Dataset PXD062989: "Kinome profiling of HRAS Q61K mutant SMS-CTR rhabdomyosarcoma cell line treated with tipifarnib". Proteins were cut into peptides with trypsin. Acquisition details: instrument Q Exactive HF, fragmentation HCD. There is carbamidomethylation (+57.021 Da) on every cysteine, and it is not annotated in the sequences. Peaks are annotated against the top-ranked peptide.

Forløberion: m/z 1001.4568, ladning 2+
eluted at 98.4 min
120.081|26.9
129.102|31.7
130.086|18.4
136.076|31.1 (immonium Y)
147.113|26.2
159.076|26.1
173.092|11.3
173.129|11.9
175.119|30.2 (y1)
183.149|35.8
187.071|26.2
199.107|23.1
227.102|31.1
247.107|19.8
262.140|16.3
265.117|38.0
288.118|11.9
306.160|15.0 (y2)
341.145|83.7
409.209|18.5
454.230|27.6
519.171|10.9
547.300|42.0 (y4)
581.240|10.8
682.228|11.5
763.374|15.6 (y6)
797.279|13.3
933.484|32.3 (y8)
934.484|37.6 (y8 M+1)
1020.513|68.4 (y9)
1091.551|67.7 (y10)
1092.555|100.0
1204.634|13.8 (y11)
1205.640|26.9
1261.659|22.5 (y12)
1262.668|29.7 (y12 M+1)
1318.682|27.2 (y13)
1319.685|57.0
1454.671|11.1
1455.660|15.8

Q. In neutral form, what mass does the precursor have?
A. (m/z − 1.00728) × 2 = 2000.899 Da.

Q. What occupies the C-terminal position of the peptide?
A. Arginine [R].

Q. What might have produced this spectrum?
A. CTVYCGGIASGLTDQLMR [0.90]